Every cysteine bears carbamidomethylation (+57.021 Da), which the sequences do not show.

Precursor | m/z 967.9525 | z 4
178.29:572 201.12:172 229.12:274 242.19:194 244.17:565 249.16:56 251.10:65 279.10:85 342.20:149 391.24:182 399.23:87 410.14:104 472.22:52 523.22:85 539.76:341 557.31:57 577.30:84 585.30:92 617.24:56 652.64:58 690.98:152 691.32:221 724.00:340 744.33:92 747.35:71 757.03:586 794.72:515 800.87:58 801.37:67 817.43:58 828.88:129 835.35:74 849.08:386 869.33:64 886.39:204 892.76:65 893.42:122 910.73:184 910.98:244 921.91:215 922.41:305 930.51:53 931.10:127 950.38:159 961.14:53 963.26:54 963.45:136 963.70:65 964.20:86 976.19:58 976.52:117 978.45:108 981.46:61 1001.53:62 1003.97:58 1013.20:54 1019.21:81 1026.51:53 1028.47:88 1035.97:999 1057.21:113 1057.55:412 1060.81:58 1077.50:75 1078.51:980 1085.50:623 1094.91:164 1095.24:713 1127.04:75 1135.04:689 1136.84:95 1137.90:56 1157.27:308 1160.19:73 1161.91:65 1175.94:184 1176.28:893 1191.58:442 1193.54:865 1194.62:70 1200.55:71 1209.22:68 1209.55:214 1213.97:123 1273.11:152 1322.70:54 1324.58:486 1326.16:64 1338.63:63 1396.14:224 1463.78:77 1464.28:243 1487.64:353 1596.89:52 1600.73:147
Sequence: LNGDHVTHPDFM(+15.99)LYDALDVVLYMDPMCLDAFPK
Probability correct: 95%
Could also be: none
Modified residues: oxidation on M12
Chemical formula: C174H258N40O52S4
Calculated mass: 3867.7657 Da
Precursor error: +3.9 ppm
Protein match: Glutathione S-transferase class-mu 26 kDa isozyme (P08515)
Species: Schistosoma japonicum
Specificity: one end was not made by the enzyme
Residues whose order the peaks leave open: L1-L13, M26-L28, D29-A30, P32-K33
Ions assigned:
mz,ion
201.12,int. VT
229.12,int. LD
244.17,y2
251.10,int. YD-CO
279.10,int. YD
391.24,y3
399.23,int. ALDV
410.14,int. DFM(+15.99)
523.22,int. DFM(+15.99)L
539.76,y9++
577.30,y5
617.24,int. PMCLD
652.64,b17+++
690.98,b18+++
691.32,b18+++ 13C
724.00,b19+++
744.33,y12++
747.35,b13++
757.03,b20+++
794.72,b21+++
800.87,y13++
801.37,y13++ 13C
828.88,b14++
849.08,b22+++
886.39,b15++
892.76,b23+++
921.91,b16++
922.41,b16++ 13C
931.10,b24+++
963.45,b25+++
963.70,precursor-NH3++++
978.45,b17++
981.46,y8
1035.97,b18++
1078.51,y9
1085.50,b19++
1135.04,b20++
1160.19,b30+++
1191.58,b21++
1193.54,y10
1209.22,b31+++
1209.55,b31+++ 13C
1273.11,b22++
1324.58,y11
1338.63,b23++
1396.14,b24++
1487.64,y12
1600.73,y13

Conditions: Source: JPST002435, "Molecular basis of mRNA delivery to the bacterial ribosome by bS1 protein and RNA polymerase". Source organism: Escherichia coli. Whole-cell cross-linking of E. coli, RpoB pull-down, digestion, peptide size-exclusion chromatography fractionation; LC-MS/MS on Orbitrap Fusion Lumos. The sample: fraction: peptide SEC fraction 5. The digestion used trypsin. Recorded with HCD fragmentation (instrument: Orbitrap Fusion Lumos).